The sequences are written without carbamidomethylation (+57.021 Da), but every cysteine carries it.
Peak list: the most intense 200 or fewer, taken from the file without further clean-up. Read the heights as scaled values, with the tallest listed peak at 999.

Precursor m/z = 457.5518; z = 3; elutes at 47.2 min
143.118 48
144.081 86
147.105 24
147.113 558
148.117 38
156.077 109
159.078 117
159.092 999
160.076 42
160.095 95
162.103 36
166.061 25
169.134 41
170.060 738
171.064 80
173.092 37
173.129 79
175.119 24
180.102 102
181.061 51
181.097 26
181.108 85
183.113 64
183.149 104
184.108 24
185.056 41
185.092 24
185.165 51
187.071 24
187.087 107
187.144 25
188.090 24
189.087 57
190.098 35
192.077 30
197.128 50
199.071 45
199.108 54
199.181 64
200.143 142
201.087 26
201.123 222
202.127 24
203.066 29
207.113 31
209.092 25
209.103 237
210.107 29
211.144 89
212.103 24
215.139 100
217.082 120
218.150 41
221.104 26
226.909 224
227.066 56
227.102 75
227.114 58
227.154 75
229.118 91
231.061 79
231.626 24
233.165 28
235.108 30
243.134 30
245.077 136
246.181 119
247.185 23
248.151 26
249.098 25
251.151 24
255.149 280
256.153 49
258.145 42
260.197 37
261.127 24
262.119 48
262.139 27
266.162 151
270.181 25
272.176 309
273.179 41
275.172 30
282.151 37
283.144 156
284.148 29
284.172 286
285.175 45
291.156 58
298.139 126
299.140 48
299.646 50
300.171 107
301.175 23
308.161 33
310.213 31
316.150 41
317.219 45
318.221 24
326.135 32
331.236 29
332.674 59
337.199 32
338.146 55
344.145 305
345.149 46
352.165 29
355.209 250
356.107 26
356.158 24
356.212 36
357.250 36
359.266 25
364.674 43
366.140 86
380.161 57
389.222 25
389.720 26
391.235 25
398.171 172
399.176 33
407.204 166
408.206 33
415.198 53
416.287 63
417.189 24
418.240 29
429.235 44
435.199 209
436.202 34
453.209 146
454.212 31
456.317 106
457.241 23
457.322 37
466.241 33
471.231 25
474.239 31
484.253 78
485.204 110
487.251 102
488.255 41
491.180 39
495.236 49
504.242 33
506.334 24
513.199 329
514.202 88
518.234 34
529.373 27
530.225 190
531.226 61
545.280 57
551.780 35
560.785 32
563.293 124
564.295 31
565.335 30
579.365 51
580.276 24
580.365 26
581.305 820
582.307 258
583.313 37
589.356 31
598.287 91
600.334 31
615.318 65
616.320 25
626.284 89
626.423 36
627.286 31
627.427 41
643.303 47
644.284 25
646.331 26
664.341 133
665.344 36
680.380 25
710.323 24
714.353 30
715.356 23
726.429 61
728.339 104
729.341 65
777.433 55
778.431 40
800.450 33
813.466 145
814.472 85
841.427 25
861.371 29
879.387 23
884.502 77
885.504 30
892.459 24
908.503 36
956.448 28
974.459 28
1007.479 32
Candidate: WLDDIM(ox)PEAHK
Est. probability: 0.99
Also possible: nothing close
Modifications: oxidation on M6 | Molecular formula: C61H91N15O19S | Explained intensity: 40% | Cleavages seen: 9 of 10 | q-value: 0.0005
Fragment assignments: 147.113 [y1], 148.117 [y1 13C], 159.092 [immonium W], 160.095 [immonium W 13C], 266.162 [y2-H2O], 272.176 [a2], 273.179 [a2 13C], 282.151 [y5-H2O++], 284.172 [y2], 285.175 [y2 13C], 291.156 [y5++], 298.139 [internal-PEA], 299.140 [internal-PEA 13C], 300.171 [b2], 301.175 [b2 13C], 332.674 [y6-CH4SO++], 337.199 [y3-H2O], 338.146 [internal-EAH], 344.145 [internal-LDD], 345.149 [internal-LDD 13C], 355.209 [y3], 356.158 [y6-NH3++], 356.212 [y3 13C], 364.674 [y6++], 415.198 [b3], 435.199 [internal-PEAH], 436.202 [internal-PEAH 13C], 466.241 [y4-H2O], 484.253 [y4], 491.180 [internal-DDIM(ox)], 530.225 [b4], 531.226 [b4 13C], 563.293 [y5-H2O], 564.295 [y5-H2O 13C], 581.305 [y5], 582.307 [y5 13C], 583.313 [y5 13C2], 615.318 [a5], 616.320 [a5 13C], 643.303 [b5], 664.341 [y6-CH4SO], 665.344 [y6-CH4SO 13C], 710.323 [y6-H2O], 728.339 [y6], 729.341 [y6 13C], 841.427 [y7], 892.459 [y8-CH4SO], 956.448 [y8], 1007.479 [y9-CH4SO]

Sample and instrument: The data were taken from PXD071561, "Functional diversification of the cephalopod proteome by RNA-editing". Species: Doryteuthis pealeii. The study examines how extensive ADAR-mediated RNA editing in the squid Doryteuthis pealeii diversifies its proteome. Recoded peptides were measured by quantitative proteomics, together with acetylation, ADP-ribosylation and ubiquitin enrichments and matching abundance runs, to assess effects on protein stability, localization, modifications and activity. The proteins were cleaved with trypsin. Fragment spectra were generated by HCD and measured on Orbitrap Exploris 480.